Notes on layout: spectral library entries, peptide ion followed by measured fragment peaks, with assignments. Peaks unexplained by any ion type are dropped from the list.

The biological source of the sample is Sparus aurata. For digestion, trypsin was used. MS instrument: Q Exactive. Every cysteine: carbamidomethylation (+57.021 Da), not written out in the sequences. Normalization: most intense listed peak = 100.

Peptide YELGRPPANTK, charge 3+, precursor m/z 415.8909
87.06: 4% <imm(N)>
102.06: 7% <imm(E)>
112.09: 2% <imm(R-NH3)>
129.10: 24% <y1-H2O>
130.09: 13% <y1-NH3>
136.08: 100% <imm(Y)>
147.11: 16% <y1>
215.14: 19% <internal EL-CO>
225.12: 2% <internal EL-H2O>
243.13: 11% <internal EL>
248.16: 8% <y2>
265.12: 24% <a2>
293.11: 7% <b2>
327.21: 5% <internal LGR>
420.74: 9% <y8(2+)>
456.25: 4% <internal ELGR>
468.27: 2% <y9-H2O(2+)>
468.77: 2% <y9-NH3(2+)>
477.28: 19% <y9(2+)>
532.80: 5% <y10-H2O(2+)>
541.80: 9% <y10(2+)>
627.34: 10% <y6>
840.46: 3% <y8>
Probability correct: 99%